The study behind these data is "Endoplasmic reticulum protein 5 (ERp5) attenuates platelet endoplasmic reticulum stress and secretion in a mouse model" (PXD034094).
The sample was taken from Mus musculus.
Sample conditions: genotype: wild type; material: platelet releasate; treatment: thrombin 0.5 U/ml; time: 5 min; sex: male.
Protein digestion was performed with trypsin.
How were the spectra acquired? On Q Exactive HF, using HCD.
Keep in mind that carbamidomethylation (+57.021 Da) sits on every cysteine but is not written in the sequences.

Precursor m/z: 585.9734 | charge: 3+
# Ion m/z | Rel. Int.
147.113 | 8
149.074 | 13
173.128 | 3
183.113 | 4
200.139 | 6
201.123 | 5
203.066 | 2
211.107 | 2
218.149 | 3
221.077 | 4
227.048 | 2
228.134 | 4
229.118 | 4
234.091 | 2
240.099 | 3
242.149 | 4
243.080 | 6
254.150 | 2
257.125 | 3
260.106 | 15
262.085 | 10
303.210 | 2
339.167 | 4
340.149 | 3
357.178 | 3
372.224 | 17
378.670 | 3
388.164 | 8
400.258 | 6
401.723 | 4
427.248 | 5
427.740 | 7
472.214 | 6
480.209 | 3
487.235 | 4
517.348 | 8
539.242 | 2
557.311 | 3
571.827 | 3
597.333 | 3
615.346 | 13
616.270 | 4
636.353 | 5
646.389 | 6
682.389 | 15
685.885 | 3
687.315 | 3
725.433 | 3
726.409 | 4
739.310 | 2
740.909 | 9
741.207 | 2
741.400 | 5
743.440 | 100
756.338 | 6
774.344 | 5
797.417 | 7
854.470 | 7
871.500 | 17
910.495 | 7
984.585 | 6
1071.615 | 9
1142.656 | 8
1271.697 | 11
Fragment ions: no ion series assigned
Candidate: unassigned
Precursor neutral mass: 1754.898 Da